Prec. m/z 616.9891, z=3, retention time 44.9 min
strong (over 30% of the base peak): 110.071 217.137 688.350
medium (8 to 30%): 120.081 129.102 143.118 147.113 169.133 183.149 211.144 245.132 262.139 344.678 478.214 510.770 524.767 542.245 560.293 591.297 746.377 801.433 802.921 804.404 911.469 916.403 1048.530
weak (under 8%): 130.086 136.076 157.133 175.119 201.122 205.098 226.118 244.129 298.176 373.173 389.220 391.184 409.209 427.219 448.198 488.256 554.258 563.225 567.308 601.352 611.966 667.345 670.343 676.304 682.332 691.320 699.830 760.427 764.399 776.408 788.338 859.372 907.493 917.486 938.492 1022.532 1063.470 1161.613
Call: LMIKDYFHIPLSEDK (prob. 0.99)
Modifications: none
Elemental formula: C86H133N19O24S
Share of listed intensity explained: 74%
Order not fixed by the main ion series: L1-M2, D5-Y6
Ions assigned: y1 +K = 147.11, y2 +D = 262.14, y3 +E = 391.18, y4 +S = 478.21, y5 +L = 591.30, y6 +P = 688.35, y6²⁺ = 344.68, y7 +I = 801.43, y8 +H = 938.49, y11²⁺ +DYF = 682.33, y12²⁺ +K = 746.38, y13²⁺ +I = 802.92, b2 +LM = 245.13, b6 = 764.40, b7 +F = 911.47, b8 +H = 1048.53, b8²⁺ = 524.77, b9 +I = 1161.61, y1-H2O = 129.10, y1-NH3 = 130.09, y2-H2O = 244.13, y3-H2O = 373.17, y6-H2O = 670.34, a2 = 217.14, internal-IP-CO = 183.15, internal-LS = 201.12, internal-IP = 211.14, internal-PLS = 298.18, internal-PLSE = 427.22, internal-YFH = 448.20, internal-MIKD = 488.26, internal-PLSED = 542.25, internal-KDYF = 554.26, internal-DYFH = 563.23, Imm-H = 110.07, Imm-F = 120.08, Imm-Y = 136.08

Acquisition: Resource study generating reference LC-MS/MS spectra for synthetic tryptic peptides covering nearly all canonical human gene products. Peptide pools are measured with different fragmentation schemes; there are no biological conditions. Conditions of this sample: run type: standard. Precursor fragmentation: HCD. These are synthetic peptides, not a digest.